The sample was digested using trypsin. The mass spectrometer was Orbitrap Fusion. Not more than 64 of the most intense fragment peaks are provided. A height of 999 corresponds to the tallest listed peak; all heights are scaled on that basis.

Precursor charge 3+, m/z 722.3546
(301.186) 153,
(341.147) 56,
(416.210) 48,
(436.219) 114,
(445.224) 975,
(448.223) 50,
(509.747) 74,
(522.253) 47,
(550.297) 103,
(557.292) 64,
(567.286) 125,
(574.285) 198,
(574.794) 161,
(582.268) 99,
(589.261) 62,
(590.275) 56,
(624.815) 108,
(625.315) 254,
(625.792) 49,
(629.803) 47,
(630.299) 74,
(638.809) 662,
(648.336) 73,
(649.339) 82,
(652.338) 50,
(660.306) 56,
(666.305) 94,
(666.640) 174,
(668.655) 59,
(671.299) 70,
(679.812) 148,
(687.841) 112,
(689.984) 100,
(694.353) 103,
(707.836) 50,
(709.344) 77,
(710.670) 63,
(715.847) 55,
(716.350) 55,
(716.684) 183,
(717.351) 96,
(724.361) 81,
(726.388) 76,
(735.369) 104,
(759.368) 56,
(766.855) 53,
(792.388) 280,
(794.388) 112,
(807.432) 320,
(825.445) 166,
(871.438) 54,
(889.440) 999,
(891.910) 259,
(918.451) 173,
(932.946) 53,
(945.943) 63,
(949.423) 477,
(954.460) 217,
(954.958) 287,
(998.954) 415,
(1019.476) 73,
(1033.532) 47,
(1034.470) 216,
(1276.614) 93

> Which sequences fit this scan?
SGIGEIHIPENEPGSSIM[+15.9949]PGK
P(correct): 99%

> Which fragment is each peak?
301.186 y3 | 341.147 int PEN | 436.219 y9-H2O²⁺ | 445.224 y9²⁺ | 448.223 y4 | 509.747 y10²⁺ | 557.292 b6 | 574.285 b11²⁺ | 589.261 int PGSSIM[+15.9949] | 629.803 b12-H2O²⁺ | 630.299 b12-NH3²⁺ | 638.809 b12²⁺ | 648.336 y6 | 671.299 y13-NH3²⁺ | 679.812 y13²⁺ | 694.353 b7 | 715.847 b14²⁺ | 716.350 precursor-H2O³⁺ | 716.684 precursor-NH3³⁺ | 717.351 y7-H2O | 735.369 y7 | 759.368 b15²⁺ | 792.388 y8 | 807.432 b8 | 825.445 y9-CH4SO | 871.438 y9-H2O | 889.440 y9 | 932.946 b18²⁺ | 945.943 y18-NH3²⁺ | 954.460 y18²⁺ | 954.958 y18²⁺ iso1 | 1033.532 b10 | 1276.614 b12

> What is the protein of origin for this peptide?
Fumarate hydratase class II (fumC, A0ABY0LU02, Flavobacterium anhuiense), residues 305 to 325.

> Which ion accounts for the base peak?
Peak m/z 889.440 -> y9: the last 9 residues (PGSSIMPGK), charge 1+.